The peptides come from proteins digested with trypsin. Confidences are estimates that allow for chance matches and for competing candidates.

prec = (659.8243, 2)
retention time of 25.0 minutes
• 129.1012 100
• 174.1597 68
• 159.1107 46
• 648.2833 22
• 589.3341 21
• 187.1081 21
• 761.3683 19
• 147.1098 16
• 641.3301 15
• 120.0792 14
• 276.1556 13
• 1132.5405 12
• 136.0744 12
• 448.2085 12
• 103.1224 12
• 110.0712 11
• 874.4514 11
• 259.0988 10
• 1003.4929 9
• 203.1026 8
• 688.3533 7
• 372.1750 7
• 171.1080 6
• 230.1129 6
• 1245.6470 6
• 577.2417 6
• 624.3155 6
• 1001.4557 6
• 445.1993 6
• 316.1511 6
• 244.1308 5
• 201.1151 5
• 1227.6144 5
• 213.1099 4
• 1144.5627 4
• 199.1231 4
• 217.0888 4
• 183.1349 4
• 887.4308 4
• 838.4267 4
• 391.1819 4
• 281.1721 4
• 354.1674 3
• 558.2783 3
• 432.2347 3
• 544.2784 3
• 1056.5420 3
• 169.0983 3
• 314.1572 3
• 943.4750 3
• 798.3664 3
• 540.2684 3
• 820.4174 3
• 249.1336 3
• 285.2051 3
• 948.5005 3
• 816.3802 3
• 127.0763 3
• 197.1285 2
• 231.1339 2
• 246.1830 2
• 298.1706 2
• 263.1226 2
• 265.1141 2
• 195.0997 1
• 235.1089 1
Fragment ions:
y1-H2O	129.1012
a2	159.1107
y6	648.2833
b2	187.1081
y7	761.3683
y2	276.1556
y10	1132.5405
y4	448.2085
y8	874.4514
y9	1003.4929
int(EEL)	372.1750
y5	577.2417
b3	316.1511
y3	391.1819
int(EEL-H2O)	354.1674
b5	558.2783
b2-H2O	169.0983
b5-H2O	540.2684
Proposed peptides:
* SVEELIAEGN[+0.9840]EK, near certain
PTMs: deamidation on N10; Theoretical neutral mass: 1317.6300 Da; Precursor mass error: +3.1 ppm; Order not shown by the fragments: S1-V2, E11-K12